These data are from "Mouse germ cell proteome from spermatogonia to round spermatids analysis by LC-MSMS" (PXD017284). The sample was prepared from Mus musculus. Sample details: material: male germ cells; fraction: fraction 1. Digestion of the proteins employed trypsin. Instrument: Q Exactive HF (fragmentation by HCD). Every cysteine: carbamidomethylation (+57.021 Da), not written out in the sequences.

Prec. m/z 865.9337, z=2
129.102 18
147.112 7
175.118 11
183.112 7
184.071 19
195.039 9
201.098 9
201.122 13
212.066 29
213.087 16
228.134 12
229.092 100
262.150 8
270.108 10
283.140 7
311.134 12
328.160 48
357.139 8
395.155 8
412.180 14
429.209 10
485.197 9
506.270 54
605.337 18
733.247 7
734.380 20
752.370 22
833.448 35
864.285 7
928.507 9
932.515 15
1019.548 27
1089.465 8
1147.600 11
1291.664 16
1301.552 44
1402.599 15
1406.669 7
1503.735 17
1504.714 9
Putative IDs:
- INPDGSQSVVEVPYAR (99%)
Modified residues: none; Calculated mass: 1729.8635 Da; Error: -6.2 ppm; Cleavages seen: 11 of 15; Residues the ladder does not order: I1-N2, G5-S6, P13-A15
Interpreted peaks:
- 506.270: y4
- 833.448: y7
- 1019.548: y9
- 752.370: y14 2+
- 734.380: y6
- 605.337: y5
- 1503.735: y14
- 1291.664: y12
- 932.515: y8
- 228.134: b2
- 1147.600: y10
- 175.118: y1
- 270.108: internal PDG
- 485.197: internal PDGSQ
- 357.139: internal PDGS
- 1406.669: y13